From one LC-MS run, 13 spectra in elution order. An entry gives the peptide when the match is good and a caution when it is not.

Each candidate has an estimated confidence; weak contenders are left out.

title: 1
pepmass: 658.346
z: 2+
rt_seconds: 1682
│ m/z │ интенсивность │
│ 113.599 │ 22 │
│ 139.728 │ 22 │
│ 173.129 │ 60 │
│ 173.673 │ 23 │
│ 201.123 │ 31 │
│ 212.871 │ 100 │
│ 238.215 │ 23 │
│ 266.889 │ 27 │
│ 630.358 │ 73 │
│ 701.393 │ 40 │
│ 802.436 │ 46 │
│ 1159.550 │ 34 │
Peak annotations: 630.36 is y5 | 173.13 is a2 | 802.44 is y7 | 701.39 is y6 | 201.12 is b2
Best candidate: TVDPTTAPSK(ac)TR 0.90
PTMs: acetylation on K10 | Precursor neutral mass: 1314.677 Da | Order taken from the database: T1-V2, D3-T5, P8-R12

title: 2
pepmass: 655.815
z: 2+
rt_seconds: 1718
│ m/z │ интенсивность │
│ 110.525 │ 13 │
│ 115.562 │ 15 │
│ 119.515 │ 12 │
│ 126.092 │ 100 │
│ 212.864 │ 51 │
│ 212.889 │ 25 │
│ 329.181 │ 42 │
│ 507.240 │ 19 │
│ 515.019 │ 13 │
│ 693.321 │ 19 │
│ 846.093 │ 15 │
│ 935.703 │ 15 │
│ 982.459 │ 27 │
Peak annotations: 126.09 is imm. K(ac)-NH3 | 329.18 is b3 | 982.46 is y9 | 507.24 is y5 | 693.32 is y6
Best candidate: TGK(ac)TSTWSGESK 0.90
PTMs: acetylation on K3 | Precursor neutral mass: 1309.615 Da | Order taken from the database: T1-K3, T4-T6, S8-K12

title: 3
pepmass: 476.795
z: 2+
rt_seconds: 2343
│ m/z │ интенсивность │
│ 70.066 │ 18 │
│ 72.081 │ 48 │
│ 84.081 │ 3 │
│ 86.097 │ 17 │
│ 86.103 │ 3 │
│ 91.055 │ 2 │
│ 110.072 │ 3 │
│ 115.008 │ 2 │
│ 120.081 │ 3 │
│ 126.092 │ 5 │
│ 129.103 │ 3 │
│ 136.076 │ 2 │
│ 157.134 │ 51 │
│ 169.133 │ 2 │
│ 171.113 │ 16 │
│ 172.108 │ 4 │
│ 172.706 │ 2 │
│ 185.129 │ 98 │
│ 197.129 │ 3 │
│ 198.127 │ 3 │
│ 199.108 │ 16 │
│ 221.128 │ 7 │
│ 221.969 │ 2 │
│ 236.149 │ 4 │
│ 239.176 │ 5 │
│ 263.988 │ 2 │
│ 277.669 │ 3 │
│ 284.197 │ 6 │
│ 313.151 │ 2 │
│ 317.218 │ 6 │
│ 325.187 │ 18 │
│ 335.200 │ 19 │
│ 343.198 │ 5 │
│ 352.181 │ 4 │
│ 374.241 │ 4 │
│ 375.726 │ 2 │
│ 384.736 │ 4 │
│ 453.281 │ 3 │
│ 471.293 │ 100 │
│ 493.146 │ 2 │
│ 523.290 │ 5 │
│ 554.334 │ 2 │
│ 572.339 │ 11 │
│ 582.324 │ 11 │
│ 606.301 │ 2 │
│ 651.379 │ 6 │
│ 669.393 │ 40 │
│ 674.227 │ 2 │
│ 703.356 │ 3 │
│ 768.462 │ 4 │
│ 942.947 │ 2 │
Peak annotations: 471.29 is y4 | 185.13 is b2 | 157.13 is a2 | 72.08 is imm. V | 669.39 is y6 | 335.20 is y6²⁺ | 70.07 is imm. P | 325.19 is internal PGK(ac) | 86.10 is imm. L/I | 199.11 is internal PT | 171.11 is internal PT-CO | 572.34 is y5 | 651.38 is y6-H2O | 317.22 is y2 | 284.20 is b3 | 126.09 is imm. K(ac)-NH3 | 523.29 is internal PTPGK(ac) | 374.24 is y3 | 768.46 is y7 | 236.15 is y4²⁺ | 384.74 is y7²⁺ | 453.28 is y4-H2O | 84.08 is imm. K-NH3 | 129.10 is y1-H2O | 197.13 is internal VP | 277.67 is y5-H2O²⁺ | 554.33 is y5-H2O | 169.13 is internal VP-CO | 375.73 is y7-H2O²⁺
Best candidate: ALVPTPGK(ac)K 0.98
PTMs: acetylation on K8 | Precursor neutral mass: 951.575 Da | Order taken from the database: A1-L2, K8-K9

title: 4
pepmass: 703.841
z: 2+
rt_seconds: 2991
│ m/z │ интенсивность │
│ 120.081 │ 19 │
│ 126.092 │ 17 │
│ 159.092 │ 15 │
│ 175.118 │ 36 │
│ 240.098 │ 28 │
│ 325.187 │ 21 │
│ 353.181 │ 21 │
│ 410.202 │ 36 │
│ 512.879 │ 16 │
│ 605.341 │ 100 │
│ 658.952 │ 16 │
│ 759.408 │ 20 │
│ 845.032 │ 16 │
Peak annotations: 605.34 is y4 | 175.12 is y1 | 410.20 is b4 | 240.10 is b2 | 353.18 is b3 | 325.19 is a3 | 759.41 is y6-CH4SO | 126.09 is imm. K(ac)-NH3
Best candidate: (pyro)-QQIGSSAM(ox)PYK(ac)R 0.90
PTMs: cyclisation to pyroglutamate on the N-terminus, oxidation on M8 and acetylation on K11 | Precursor neutral mass: 1405.667 Da | Order taken from the database: Q1-Q2, S5-M8, P9-K11

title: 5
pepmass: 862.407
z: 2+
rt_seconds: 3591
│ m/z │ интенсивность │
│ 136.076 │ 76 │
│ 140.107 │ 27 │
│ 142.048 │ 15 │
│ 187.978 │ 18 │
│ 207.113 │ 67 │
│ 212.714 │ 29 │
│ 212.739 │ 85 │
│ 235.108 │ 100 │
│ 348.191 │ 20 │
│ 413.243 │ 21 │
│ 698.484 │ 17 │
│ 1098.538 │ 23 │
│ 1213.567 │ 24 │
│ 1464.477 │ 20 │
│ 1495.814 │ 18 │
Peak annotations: 235.11 is b2 | 136.08 is imm. Y | 207.11 is a2 | 1213.57 is y10 | 1098.54 is y9 | 348.19 is b3
Best candidate: YALYDATYETK(ac)ESK 0.85
PTMs: acetylation on K11 | Precursor neutral mass: 1722.799 Da | Order taken from the database: Y1-A2, A6-K14

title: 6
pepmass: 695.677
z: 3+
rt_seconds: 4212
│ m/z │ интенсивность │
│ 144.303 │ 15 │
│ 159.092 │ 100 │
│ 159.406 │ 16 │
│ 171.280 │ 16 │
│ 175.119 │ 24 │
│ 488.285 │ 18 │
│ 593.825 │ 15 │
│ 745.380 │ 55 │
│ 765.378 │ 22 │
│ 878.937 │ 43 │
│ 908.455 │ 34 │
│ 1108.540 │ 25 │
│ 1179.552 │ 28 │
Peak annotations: 159.09 is imm. W | 745.38 is y7 | 878.94 is y17²⁺ | 908.46 is y8 | 1179.55 is y11 | 1108.54 is y10 | 175.12 is y1 | 765.38 is y15²⁺ | 488.29 is y4
Best candidate: AAWGK(ac)VGGHAAEYGAEALER 0.90
PTMs: acetylation on K5 | Precursor neutral mass: 2084.009 Da | Order taken from the database: A1-W3, G4-K5, V6-H9, A11-E12, G14-E16, A17-E19

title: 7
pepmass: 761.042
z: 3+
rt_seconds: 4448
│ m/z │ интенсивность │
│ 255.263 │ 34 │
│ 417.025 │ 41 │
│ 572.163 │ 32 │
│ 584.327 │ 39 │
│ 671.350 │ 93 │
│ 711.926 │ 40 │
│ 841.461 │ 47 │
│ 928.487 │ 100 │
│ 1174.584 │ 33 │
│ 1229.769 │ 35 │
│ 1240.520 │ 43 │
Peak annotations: 928.49 is y7 | 671.35 is y5 | 841.46 is y6 | 1240.52 is b11 | 584.33 is y4
Best candidate: MVQVHELGC(cam)EGISK(ac)SYVFR 0.90
PTMs: carbamidomethylation on C9 and acetylation on K14 | Precursor neutral mass: 2280.104 Da | Order taken from the database: M1-G11, Y16-R19

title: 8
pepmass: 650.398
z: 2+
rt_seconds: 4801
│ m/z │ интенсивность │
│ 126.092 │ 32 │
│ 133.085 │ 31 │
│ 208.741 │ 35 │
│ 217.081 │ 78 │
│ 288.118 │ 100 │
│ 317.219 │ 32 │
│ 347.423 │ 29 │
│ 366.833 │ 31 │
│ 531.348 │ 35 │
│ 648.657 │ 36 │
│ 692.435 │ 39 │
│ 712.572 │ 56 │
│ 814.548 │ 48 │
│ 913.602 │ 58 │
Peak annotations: 288.12 is b3 | 217.08 is b2 | 913.60 is y8 | 814.55 is y7 | 531.35 is y4 | 317.22 is y2 | 126.09 is imm. K(ac)-NH3
Best candidate: SEAVVAVLLTK(ac)K 0.90; alternatively SEAVVAVLLTKK(ac) 0.05
PTMs: acetylation on K11 | Precursor neutral mass: 1298.781 Da | Order taken from the database: S1-E2, A6-L8, L9-T10, K11-K12

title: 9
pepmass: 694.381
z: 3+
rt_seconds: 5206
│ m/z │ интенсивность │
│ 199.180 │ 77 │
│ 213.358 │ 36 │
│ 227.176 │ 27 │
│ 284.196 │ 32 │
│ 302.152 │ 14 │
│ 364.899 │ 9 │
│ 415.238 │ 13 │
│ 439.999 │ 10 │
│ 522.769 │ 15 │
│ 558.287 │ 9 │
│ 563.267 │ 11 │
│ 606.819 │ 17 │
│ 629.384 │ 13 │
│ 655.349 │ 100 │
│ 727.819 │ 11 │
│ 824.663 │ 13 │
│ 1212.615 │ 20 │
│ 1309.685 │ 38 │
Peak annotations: 655.35 is y11²⁺ | 199.18 is a2 | 1309.69 is y11 | 284.20 is internal ILG | 227.18 is b2 | 1212.62 is y10 | 606.82 is y10²⁺ | 522.77 is y8²⁺ | 302.15 is internal GLM | 629.38 is y5 | 415.24 is internal LGLM | 558.29 is y9²⁺
Best candidate: LILGLMMPPAHYDAK(ac)QLK 0.85; alternatively LILGLMMPPAHYDAKQLK(ac) 0.05
PTMs: acetylation on K15 | Precursor neutral mass: 2080.121 Da | Order taken from the database: L3-M7, H11-D13, A14-K18

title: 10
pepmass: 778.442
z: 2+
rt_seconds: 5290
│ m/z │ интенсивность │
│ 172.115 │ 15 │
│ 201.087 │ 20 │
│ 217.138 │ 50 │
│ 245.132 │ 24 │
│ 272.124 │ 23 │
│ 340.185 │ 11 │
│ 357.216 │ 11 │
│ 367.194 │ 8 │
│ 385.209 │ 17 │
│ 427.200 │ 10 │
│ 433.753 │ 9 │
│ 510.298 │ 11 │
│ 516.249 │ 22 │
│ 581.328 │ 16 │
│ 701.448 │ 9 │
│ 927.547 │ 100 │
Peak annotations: 927.55 is y8 | 217.14 is a2 | 245.13 is b2 | 272.12 is internal AEA | 516.25 is b5 | 201.09 is internal AE | 385.21 is internal IAEA | 581.33 is internal PELK(ac)A | 340.19 is internal IPE | 427.20 is b4-H2O | 701.45 is y6
Best candidate: MIAEAIPELK(ac)ASIK 0.85; alternatively MIAEAIPELKASIK(ac) 0.05
PTMs: acetylation on K10 | Precursor neutral mass: 1554.869 Da | Order taken from the database: M1-I2, A3-A5, P7-E8, L9-K14

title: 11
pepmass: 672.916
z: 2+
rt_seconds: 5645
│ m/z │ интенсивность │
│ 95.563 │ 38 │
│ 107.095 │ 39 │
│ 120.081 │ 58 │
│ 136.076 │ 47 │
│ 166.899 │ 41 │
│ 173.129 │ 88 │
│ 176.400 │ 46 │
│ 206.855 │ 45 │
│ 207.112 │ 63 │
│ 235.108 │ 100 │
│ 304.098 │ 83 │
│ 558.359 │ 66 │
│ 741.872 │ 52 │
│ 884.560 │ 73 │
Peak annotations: 235.11 is b2 | 884.56 is y7 | 558.36 is y4 | 207.11 is a2 | 136.08 is imm. Y
Best candidate: AYILNLVK(ac)QIK 0.70; alternatively AYILNLVKQIK(ac) 0.20
Precursor neutral mass: 1343.817 Da

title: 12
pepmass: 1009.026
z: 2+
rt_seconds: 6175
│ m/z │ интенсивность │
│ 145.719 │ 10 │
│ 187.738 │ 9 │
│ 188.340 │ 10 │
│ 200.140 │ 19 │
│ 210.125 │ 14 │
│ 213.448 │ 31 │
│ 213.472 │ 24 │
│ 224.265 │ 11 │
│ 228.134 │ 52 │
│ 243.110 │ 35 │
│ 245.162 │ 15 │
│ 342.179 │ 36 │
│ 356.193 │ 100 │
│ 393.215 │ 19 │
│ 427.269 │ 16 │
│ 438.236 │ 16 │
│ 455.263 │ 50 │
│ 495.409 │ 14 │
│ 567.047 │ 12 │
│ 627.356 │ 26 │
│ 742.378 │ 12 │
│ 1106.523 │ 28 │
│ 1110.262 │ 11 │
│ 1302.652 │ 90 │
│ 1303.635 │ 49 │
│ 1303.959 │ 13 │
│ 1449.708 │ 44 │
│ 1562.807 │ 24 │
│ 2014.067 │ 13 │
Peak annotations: 356.19 is b3 | 1302.65 is y10 | 228.13 is b2 | 455.26 is b4 | 1449.71 is y11 | 342.18 is internal NQV | 243.11 is internal NQ | 1106.52 is y8 | 627.36 is y4 | 1562.81 is y12 | 200.14 is a2 | 427.27 is a4 | 438.24 is b4-NH3 | 210.13 is b2-H2O | 742.38 is y5
Best candidate: LNQVIFPVSYNDK(ac)FYK 0.90; alternatively LNQVIFPVSYNDKFYK(ac) 0.10
PTMs: acetylation on K13 | Precursor neutral mass: 2016.037 Da | Order taken from the database: L1-N2, P7-V8, S9-N11, K13-K16

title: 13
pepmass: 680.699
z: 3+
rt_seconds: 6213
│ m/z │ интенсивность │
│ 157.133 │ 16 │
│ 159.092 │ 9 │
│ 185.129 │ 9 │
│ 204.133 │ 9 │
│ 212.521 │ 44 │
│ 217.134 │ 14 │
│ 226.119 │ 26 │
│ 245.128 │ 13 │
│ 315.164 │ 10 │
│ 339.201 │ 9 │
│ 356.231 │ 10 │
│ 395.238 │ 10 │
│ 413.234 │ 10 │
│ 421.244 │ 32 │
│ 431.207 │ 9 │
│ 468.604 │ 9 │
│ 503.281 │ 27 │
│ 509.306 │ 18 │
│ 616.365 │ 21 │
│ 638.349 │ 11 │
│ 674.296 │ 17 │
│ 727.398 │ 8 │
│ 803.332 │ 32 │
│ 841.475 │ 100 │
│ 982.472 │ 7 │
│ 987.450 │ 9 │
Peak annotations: 841.48 is y7 | 421.24 is y7²⁺ | 803.33 is internal PFWNEE | 503.28 is y4 | 226.12 is internal PQ | 616.37 is y5 | 509.31 is internal PQIK(ac) | 674.30 is internal PFWNE | 157.13 is a2 | 217.13 is internal PF-CO | 245.13 is internal PF | 638.35 is internal PQIK(ac)E | 315.16 is y3-H2O | 204.13 is y2 | 339.20 is internal PQI | 185.13 is b2 | 987.45 is b8 | 431.21 is internal PFW | 159.09 is imm. W | 727.40 is y6-NH3
Best candidate: ALPFWNEEIVPQIK(ac)EGK 0.90
PTMs: acetylation on K14 | Precursor neutral mass: 2039.075 Da | Order taken from the database: A1-L2, P3-E8, I9-V10, P11-Q12, K14-E15, G16-K17

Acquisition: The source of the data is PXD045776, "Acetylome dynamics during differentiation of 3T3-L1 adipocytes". The sample was prepared from Mus musculus. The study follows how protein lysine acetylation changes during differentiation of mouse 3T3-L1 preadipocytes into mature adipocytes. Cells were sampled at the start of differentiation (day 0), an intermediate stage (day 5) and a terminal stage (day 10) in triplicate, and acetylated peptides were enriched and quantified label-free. The sample: strain: 3T3-L1; material: differentiating adipocyte cells; extract: acetyl-lysine peptide immunoaffinity enrichment. Cleaved with trypsin. Tandem mass spectra were obtained on Q Exactive HF.